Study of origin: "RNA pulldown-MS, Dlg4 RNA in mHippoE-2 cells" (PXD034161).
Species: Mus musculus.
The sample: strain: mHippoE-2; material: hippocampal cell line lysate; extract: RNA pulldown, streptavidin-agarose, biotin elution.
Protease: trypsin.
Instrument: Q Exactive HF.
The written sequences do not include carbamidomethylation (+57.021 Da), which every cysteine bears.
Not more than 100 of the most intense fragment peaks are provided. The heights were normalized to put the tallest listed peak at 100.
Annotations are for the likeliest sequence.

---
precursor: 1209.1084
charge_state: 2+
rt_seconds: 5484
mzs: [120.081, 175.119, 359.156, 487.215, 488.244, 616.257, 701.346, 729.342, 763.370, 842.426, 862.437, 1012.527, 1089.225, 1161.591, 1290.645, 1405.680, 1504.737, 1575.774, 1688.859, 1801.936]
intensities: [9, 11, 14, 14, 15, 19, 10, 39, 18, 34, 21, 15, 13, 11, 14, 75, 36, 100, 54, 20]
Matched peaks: immonium F (120.081), y1 (175.119), b3 (359.156), b4 (487.215), y4 (488.244), b5 (616.257), a6 (701.346), b6 (729.342), y6 (763.370), b7 (842.426), y7 (862.437), b9 (1012.527), y9 (1161.591), y10 (1290.645), y11 (1405.680), y12 (1504.737), y13 (1575.774), y14 (1688.859)
Top candidate: DKDQEIIAVDEWIVFQSPER
How sure: very high
Alternative assignments: none close
Modified residues: none
Elemental formula: C108H165N27O36
Calculated mass: 2416.1911 Da
Precursor error: +4.6 ppm
Intensity explained: 94%
Bonds covered: 13 of 19
Protein match: ATP-dependent DNA/RNA helicase DHX36 (Dhx36, Q8VHK9)
Measured neutral mass: 2416.202 Da
Residues the ladder does not order: D1-D3, W12-I13, F15-Q16, S17-E19